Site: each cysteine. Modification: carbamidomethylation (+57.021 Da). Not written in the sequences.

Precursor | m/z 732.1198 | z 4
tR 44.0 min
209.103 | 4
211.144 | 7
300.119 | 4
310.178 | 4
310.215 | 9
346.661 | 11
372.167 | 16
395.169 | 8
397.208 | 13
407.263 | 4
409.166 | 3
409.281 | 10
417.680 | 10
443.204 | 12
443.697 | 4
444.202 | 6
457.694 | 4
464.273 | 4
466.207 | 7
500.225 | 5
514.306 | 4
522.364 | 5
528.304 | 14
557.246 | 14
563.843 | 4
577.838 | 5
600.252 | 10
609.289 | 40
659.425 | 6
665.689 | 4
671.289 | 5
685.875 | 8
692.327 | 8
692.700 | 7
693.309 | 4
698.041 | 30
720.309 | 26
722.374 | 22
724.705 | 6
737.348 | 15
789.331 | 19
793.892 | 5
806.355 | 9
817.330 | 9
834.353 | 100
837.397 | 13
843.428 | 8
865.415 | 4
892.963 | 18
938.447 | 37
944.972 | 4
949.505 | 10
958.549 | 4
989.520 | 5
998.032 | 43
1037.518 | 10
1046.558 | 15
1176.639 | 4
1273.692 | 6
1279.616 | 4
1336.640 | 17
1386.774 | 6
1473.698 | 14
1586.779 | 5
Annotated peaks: [(310.178, "y2+ +YK"), (397.208, "y3+ +S"), (609.289, "y5+ +PD"), (722.374, "y6+ +L"), (837.397, "y7+ +D"), (938.447, "y8+ +T"), (1037.518, "y9+ +V"), (1279.616, "y11+ +NQ"), (1336.640, "y12+ +G"), (1473.698, "y13+ +H"), (737.348, "y13++"), (1586.779, "y14+ +I"), (793.892, "y14++"), (843.428, "y15++ +V"), (892.963, "y16++ +V"), (949.505, "y17++ +I"), (998.032, "y18++ +P"), (665.689, "y18+++"), (1046.558, "y19++ +P"), (698.041, "y19+++"), (372.167, "b3+ +YAH"), (443.204, "b4+ +A"), (500.225, "b5+ +G"), (557.246, "b6+ +G"), (720.309, "b7+ +Y"), (834.353, "b8+ +N"), (417.680, "b8++"), (466.207, "b9++ +P"), (944.972, "b18++"), (989.520, "y18-NH3++"), (817.330, "b8-NH3+"), (409.166, "b8-NH3++"), (457.694, "b9-NH3++"), (806.355, "a8+"), (209.103, "int AH"), (211.144, "int PI"), (300.119, "int PDS"), (310.215, "int PIV"), (407.263, "int PPIV"), (409.281, "int PIVV"), (444.202, "int QVTD"), (522.364, "int PIVVI"), (659.425, "int PIVVIH")]
Peptide: YAHAGGYNPPIVVIHGNQVTDLPDSYK
Assignment confidence: near certain
Chemical formula: C133H197N35O40 | Mass error: +1.5 ppm | Bonds covered: 21 of 26 | Measured neutral mass: 2924.450 Da | Order not fixed by the main ion series: Y1-H3, N17-Q18, P23-D24, Y26-K27

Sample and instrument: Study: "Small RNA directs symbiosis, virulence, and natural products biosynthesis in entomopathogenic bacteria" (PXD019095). Sample origin: Photorhabdus laumondii. The digestion used trypsin. Tandem mass spectra were obtained on Q Exactive.